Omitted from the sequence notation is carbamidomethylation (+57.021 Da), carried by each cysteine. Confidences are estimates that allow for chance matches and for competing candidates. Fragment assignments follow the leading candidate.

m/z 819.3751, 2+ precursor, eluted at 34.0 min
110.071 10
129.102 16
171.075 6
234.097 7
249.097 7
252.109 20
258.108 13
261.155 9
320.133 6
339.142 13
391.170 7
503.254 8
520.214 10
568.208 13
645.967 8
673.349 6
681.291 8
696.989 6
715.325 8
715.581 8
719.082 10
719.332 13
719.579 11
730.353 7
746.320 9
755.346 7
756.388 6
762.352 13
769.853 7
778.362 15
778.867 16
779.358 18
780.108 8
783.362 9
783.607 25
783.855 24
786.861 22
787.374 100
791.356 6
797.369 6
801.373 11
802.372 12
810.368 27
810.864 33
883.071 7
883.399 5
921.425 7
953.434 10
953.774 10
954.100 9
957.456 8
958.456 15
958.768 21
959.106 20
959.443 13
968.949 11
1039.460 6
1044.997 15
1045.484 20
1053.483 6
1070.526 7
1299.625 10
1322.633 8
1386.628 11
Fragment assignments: 261.155 [y2 +NK]; 503.254 [y5 +GNA]; 957.456 [y9]; 1070.526 [y10 +I]; 1299.625 [y13 +GGD]; 1386.628 [y14 +S]; 762.352 [y15²⁺ +H]; 252.109 [b3 +GGH]; 339.142 [b4 +S]; 568.208 [b7 +GGD]; 681.291 [b8 +I]; 746.320 [b16²⁺]; 129.102 [y1-H2O]; 1322.633 [y14-CH4SO]; 730.353 [y15-CH4SO²⁺]; 234.097 [b3-H2O]; 787.374 [precursor-CH4SO²⁺]; 810.368 [precursor-H2O²⁺]; 810.864 [precursor-NH3²⁺]; 110.071 [imm H]
Proposed sequence: GGHSGGDIHM[Oxidation]GLGNANK, 99%
Elemental formula: C65H104N24O24S | Mass error: -1.2 ppm | Backbone bonds with an ion: 8 of 16 | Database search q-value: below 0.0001 | Neutral mass: 1636.736 Da | Residues whose order the peaks leave open: G5-D7, H9-L12, G13-A15

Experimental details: The protease used was trypsin. Precursors were fragmented using HCD; instrument: Orbitrap Exploris 480.